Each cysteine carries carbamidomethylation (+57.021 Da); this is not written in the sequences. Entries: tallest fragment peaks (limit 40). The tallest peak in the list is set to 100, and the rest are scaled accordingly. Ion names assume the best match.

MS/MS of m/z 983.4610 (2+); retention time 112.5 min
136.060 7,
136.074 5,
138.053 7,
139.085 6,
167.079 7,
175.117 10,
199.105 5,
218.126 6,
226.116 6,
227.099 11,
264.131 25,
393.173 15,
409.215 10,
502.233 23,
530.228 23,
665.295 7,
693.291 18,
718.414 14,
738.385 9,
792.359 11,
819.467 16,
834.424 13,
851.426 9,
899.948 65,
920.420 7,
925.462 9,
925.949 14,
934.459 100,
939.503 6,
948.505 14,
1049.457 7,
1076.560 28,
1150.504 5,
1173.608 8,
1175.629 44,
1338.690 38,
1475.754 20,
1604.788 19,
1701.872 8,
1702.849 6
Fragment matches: 136.07 = immonium Y, 167.08 = b2-H3PO4, 175.12 = y1, 199.11 = internal-TP, 227.10 = internal-PE, 264.13 = b3-H3PO4, 393.17 = b4-H3PO4, 409.22 = y3, 530.23 = b5-H3PO4, 693.29 = b6-H3PO4, 718.41 = y6, 738.39 = y12^2, 792.36 = b7-H3PO4, 819.47 = y7, 851.43 = y14^2, 899.95 = y15^2, 920.42 = b8-H3PO4, 934.46 = parent-H3PO4^2, 948.51 = y8, 1049.46 = b9-H3PO4, 1076.56 = y9, 1150.50 = b10-H3PO4, 1175.63 = y10, 1338.69 = y11, 1475.75 = y12, 1604.79 = y13
Assignment: S(+79.97)PPEHYVQETPLVFSR (prob. 99%)
PTMs: phosphorylation on S1
Elemental formula: C86H129N22O29P
Monoisotopic mass: 1964.9033 Da
Precursor mass error: +2.1 ppm
Cleavages seen: 12 of 15
Source protein: Adenomatous polyposis coli protein (Apc, P70478)
Location: 1368-1383
Neutral mass: 1964.907 Da
Order not fixed by the main ion series: P11-V13, F14-S15

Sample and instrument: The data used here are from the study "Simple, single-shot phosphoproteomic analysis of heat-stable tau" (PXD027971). Species in the dataset: Macaca mulatta and Rattus norvegicus. Enzymatic digestion was performed using trypsin. Mass spectrometer used: Q Exactive.